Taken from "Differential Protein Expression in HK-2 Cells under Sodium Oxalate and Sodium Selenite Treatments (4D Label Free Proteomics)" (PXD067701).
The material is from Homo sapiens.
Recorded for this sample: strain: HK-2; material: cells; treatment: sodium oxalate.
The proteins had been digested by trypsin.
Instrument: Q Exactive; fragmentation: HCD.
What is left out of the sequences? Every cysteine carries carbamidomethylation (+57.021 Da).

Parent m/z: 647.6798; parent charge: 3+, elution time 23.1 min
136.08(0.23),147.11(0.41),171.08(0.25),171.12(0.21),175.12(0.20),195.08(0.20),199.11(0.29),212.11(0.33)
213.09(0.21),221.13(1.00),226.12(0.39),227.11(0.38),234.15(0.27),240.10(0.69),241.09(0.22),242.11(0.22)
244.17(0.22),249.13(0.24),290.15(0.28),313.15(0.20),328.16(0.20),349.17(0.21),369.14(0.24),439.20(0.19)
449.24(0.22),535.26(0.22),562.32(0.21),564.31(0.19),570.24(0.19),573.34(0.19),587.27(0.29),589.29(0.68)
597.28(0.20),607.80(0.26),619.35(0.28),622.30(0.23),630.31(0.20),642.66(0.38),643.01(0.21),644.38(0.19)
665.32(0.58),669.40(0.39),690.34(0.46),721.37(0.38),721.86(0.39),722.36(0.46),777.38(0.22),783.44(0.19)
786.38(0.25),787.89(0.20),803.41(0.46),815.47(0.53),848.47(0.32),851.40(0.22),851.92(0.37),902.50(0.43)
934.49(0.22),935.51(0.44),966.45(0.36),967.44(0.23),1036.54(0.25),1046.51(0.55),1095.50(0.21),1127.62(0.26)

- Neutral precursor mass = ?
  Neutral mass = 3 × (m/z − 1.00728) = 1940.018 Da.

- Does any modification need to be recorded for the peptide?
  No, none to report.

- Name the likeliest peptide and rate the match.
  QAQQMVQPQSPVAVSQSK (0.99)

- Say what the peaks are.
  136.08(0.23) ?,147.11(0.41) y1,171.08(0.25) ?,171.12(0.21) ?,175.12(0.20) ?,195.08(0.20) ?,199.11(0.29) ?,212.11(0.33) ?
213.09(0.21) ?,221.13(1.00) ?,226.12(0.39) ?,227.11(0.38) ?,234.15(0.27) y2,240.10(0.69) ?,241.09(0.22) ?,242.11(0.22) ?
244.17(0.22) ?,249.13(0.24) ?,290.15(0.28) ?,313.15(0.20) ?,328.16(0.20) b3,349.17(0.21) ?,369.14(0.24) ?,439.20(0.19) b4-17
449.24(0.22) y4,535.26(0.22) ?,562.32(0.21) ?,564.31(0.19) y11^2+,570.24(0.19) b5-17,573.34(0.19) ?,587.27(0.29) b5,589.29(0.68) ?
597.28(0.20) ?,607.80(0.26) ?,619.35(0.28) y6,622.30(0.23) ?,630.31(0.20) ?,642.66(0.38) ?,643.01(0.21) ?,644.38(0.19) ?
665.32(0.58) ?,669.40(0.39) ?,690.34(0.46) ?,721.37(0.38) ?,721.86(0.39) ?,722.36(0.46) ?,777.38(0.22) ?,783.44(0.19) ?
786.38(0.25) ?,787.89(0.20) ?,803.41(0.46) ?,815.47(0.53) y8,848.47(0.32) ?,851.40(0.22) ?,851.92(0.37) ?,902.50(0.43) y9
934.49(0.22) ?,935.51(0.44) ?,966.45(0.36) ?,967.44(0.23) ?,1036.54(0.25) ?,1046.51(0.55) ?,1095.50(0.21) ?,1127.62(0.26) y11

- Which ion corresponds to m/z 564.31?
  mz=564.31; ion=y11^2+; description=the last 11 residues (PQSPVAVSQSK), charge 2+

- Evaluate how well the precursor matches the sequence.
  Taking 647.6668 as the calculated m/z, the error equals +20.1 ppm.